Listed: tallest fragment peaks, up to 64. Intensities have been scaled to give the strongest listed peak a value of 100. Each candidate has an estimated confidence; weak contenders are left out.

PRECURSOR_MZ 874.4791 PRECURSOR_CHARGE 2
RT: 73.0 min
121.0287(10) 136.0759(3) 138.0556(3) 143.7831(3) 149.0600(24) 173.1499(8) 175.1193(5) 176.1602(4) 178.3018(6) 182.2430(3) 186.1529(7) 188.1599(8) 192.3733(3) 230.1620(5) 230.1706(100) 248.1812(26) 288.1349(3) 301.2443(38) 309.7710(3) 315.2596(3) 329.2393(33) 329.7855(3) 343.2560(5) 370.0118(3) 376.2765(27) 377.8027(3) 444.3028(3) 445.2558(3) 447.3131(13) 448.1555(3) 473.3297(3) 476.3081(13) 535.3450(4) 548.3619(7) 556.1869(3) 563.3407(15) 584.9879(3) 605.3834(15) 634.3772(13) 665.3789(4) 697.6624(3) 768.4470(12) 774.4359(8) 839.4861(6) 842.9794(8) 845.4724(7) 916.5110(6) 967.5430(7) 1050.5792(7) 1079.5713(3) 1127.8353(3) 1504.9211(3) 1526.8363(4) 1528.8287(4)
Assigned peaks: y(1) 376.2765 | y(2) 447.3131 | y(3) 548.3619 | y(4) 605.3834 | y(5) 768.4470 | y(6) 839.4861 | y(8) 967.5430 | b(1) 329.2393 | b(2) 476.3081 | b(3) 563.3407 | b(4) 634.3772 | y(9)-CH4SO 1050.5792 | b(6)-CH4SO 774.4359 | b(7)-CH4SO 845.4724 | b(8)-CH4SO 916.5110 | b(9)-CH4SO 1079.5713 | a(1) 301.2443 | a(3) 535.3450 | Y immonium 136.0759 | tag ion 230.1706
Leading candidate: [TMT6plex]-VFSAM[Oxidation]GAAYGTAK[TMT6plex] [high, 99%]
Molecular formula: C73[13C]8H128N16[15N]2O22S
Mass error: +3.2 ppm
Bond coverage: 11 of 12
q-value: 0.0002
Measured neutral mass: 1746.944 Da
Cleavage: one end was not made by the enzyme
Residues whose order the peaks leave open: G6-A7

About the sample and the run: This sample is of Mus musculus origin. Sample details: material: spinal cord, Triton X-100 insoluble fraction; extract: 0.5% Triton X-100 insoluble fraction. The enzyme used for digestion was trypsin. Instrument = Orbitrap Fusion Lumos.